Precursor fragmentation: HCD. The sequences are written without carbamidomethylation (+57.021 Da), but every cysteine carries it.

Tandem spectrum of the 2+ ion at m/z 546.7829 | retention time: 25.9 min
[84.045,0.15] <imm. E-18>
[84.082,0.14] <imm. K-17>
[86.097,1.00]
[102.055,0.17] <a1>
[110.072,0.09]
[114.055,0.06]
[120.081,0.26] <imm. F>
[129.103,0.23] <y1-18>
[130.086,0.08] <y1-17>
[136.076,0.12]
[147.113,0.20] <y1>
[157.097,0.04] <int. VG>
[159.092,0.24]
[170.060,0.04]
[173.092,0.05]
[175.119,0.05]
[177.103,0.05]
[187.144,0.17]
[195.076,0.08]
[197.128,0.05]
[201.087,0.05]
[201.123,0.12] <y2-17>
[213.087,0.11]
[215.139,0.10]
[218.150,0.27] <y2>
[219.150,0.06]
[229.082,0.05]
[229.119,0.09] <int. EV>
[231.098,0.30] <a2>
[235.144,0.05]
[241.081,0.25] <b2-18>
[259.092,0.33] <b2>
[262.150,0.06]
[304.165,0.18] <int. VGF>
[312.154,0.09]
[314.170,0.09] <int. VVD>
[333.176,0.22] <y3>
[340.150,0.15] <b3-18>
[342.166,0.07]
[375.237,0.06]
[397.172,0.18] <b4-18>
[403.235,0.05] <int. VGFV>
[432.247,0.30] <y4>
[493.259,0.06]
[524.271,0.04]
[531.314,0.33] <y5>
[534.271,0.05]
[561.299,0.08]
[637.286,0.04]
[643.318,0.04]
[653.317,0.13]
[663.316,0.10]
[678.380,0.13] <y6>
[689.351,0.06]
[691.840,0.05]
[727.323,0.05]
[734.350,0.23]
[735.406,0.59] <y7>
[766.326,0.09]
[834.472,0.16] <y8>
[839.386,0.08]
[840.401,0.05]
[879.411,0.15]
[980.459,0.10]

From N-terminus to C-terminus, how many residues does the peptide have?
Peptide length = 10 residues.

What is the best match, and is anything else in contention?
EEVGFVVDAK [confident, 99%]

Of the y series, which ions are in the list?
y1, y2, y3, y4, y5, y6, y7 and y8.

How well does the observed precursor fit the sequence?
The calculated value is m/z 546.7822, and the resulting error is +1.2 ppm.

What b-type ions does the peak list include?
b2.